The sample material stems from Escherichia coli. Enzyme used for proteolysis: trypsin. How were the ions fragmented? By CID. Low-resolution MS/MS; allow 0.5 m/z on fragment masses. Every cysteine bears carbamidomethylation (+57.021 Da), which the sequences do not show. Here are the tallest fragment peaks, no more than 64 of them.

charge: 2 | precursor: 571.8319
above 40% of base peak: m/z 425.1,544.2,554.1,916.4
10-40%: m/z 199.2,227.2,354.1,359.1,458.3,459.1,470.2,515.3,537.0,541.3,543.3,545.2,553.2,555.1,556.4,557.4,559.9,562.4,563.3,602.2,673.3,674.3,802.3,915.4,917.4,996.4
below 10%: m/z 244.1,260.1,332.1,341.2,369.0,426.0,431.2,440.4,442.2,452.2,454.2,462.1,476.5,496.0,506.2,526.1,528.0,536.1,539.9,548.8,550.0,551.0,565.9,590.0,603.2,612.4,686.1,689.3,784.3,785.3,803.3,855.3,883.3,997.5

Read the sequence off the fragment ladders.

The precursor is at m/z 571.8319, its charge is 2+, and its neutral mass is 1141.649 Da.

y-ion series, C-terminus onward, starting at 19.018 (water plus a proton):
y2 260.1: +241.1 = perhaps K/Q + L/I (order unknown)
y3 359.1: +99.0 = V
y4 545.2: +186.1 = W
y5 602.2: +57.0 = G
y6 673.3: +71.1 = A
y7 802.3: +129.0 = E
y8 916.4: +114.1 = N
From: last y ion; to: whole peptide (MH+); difference: 226.3 = perhaps E + P, or L/I + L/I (order unknown)

For the b series, read from the N-terminus and start from a proton (1.007):
b2 227.2: +226.2 = perhaps E + P, or L/I + L/I (order unknown)
b4 470.2: +243.0 = perhaps D + K/Q, or E + N, or G + W, or R + S (order unknown)
b5 541.3: +71.1 = A
b 883.3: +342.0 = perhaps R + W (order unknown)
b 996.4: +113.1 = L/I
(MH+ - H2O) less the final b ion: 128.2 = K/Q

These singly charged ions give only part of the sequence: <226.2>NEAGWVL(K/Q). Any L could be I.

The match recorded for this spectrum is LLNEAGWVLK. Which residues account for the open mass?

LL accounts for the 226.2 gap (calc. 226.168).
Whole peptide: calculated 1141.650 Da, measured 1141.649.

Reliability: confident
Peak assignments: y8 (916.4), prec-H2O++ (562.4), y8++ (459.1), y8 isotope (917.4), y6 (673.3), y5 (602.2), y7 (802.3), b5 (541.3), y4 (545.2), b2 (227.2), a2 (199.2), b9 (996.4), y9++ (515.3), y6 isotope (674.3), y3 (359.1), b4 (470.2), y5 isotope (603.2), y7 isotope (803.3), b8 (883.3), a4 (442.2), y2 (260.1), b9 isotope (997.5), b4-H2O (452.2)